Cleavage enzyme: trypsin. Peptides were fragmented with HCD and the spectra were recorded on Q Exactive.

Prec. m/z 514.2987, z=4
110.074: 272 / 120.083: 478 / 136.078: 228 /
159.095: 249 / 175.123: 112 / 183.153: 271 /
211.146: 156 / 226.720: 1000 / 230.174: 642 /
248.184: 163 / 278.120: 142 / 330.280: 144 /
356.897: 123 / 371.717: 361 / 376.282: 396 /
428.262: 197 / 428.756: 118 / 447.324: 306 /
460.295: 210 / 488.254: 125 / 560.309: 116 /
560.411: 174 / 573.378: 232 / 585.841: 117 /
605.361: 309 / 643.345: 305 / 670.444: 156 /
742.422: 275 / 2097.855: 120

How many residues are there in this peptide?
16 residues in total.

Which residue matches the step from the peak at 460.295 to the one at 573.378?
The residue mass of leucine or isoleucine (L/I) is 113.084, which matches the gap of 113.083.

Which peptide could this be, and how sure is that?
[TMT6plex]-FIDHILSDDVPLVVSR
Match confidence: near certain, 99%

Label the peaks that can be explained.
230.174 tag ion, 120.083 imm(F), 371.717 b4++, 605.361 b3+, 643.345 b9++, 742.422 b4+, 110.074 imm(H), 183.153 int. PL-CO, 573.378 y5+, 460.295 y4+, 428.262 b5++, 670.444 y6+, 211.146 int. PL, 428.756 b5++ M+1, 585.841 b8++, 175.123 y1+

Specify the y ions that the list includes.
y1, y4, y5 and y6.